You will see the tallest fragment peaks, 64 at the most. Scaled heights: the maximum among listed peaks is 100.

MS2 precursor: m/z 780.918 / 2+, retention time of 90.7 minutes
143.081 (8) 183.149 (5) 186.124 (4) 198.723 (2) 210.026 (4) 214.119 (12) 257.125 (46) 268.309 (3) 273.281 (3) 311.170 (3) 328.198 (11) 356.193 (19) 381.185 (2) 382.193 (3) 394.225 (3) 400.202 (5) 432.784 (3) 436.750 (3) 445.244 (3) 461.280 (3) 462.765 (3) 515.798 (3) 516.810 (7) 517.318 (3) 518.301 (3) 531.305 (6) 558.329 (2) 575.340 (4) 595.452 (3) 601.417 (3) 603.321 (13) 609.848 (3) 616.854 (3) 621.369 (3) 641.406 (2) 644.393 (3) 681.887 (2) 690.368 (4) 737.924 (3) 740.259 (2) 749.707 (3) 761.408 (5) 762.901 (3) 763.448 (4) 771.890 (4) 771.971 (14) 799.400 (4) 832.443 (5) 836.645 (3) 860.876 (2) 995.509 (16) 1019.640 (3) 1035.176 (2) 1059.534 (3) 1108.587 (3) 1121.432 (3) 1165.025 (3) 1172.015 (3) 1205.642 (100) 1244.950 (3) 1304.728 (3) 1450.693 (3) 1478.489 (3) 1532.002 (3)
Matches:
1. [+43.0058]-VNVPIYAADSVLEK (probable)
Modifications: carbamylation on the N-terminus
Molecular formula: C70H113N17O23
Theoretical neutral mass: 1559.8195 Da
Explained intensity: 62%
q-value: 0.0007
Taxon: Dehalococcoides mccartyi
Interpreted peaks:
143.081 (8) [b1] 183.149 (5) [?] 186.124 (4) [int. NV-28] 198.723 (2) [?] 210.026 (4) [?] 214.119 (12) [int. NV] 257.125 (46) [b2] 268.309 (3) [?] 273.281 (3) [?] 311.170 (3) [int. NVP] 328.198 (11) [a3] 356.193 (19) [b3] 381.185 (2) [?] 382.193 (3) [?] 394.225 (3) [?] 400.202 (5) [?] 432.784 (3) [?] 436.750 (3) [?] 445.244 (3) [int. PIYA] 461.280 (3) [?] 462.765 (3) [?] 515.798 (3) [?] 516.810 (7) [?] 517.318 (3) [?] 518.301 (3) [?] 531.305 (6) [?] 558.329 (2) [?] 575.340 (4) [y5] 595.452 (3) [?] 601.417 (3) [?] 603.321 (13) [y11(2+)] 609.848 (3) [?] 616.854 (3) [?] 621.369 (3) [?] 641.406 (2) [?] 644.393 (3) [?] 681.887 (2) [?] 690.368 (4) [y6] 737.924 (3) [?] 740.259 (2) [?] 749.707 (3) [?] 761.408 (5) [y7] 762.901 (3) [?] 763.448 (4) [?] 771.890 (4) [?] 771.971 (14) [?] 799.400 (4) [?] 832.443 (5) [y8] 836.645 (3) [?] 860.876 (2) [?] 995.509 (16) [y9] 1019.640 (3) [?] 1035.176 (2) [?] 1059.534 (3) [?] 1108.587 (3) [y10] 1121.432 (3) [?] 1165.025 (3) [?] 1172.015 (3) [?] 1205.642 (100) [y11] 1244.950 (3) [?] 1304.728 (3) [?] 1450.693 (3) [?] 1478.489 (3) [?] 1532.002 (3) [?]

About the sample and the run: Organism(s): Dehalococcoides mccartyi CBDB1. Urea lysis with freeze/thaw and sonication, DTT/IAA, trypsin digestion, C18 desalting; acetyl-lysine peptides enriched with PTMScan antibody beads; nanoLC C18 100 min gradient, Orbitrap Fusion or Q Exactive HF, HCD data-dependent acquisition. Conditions of this sample: strain: CBDB1; material: cells; medium: carbonate-buffered synthetic medium with acetate, hydrogen and 1,2,3-trichlorobenzene. Enzymatic digestion was performed using trypsin.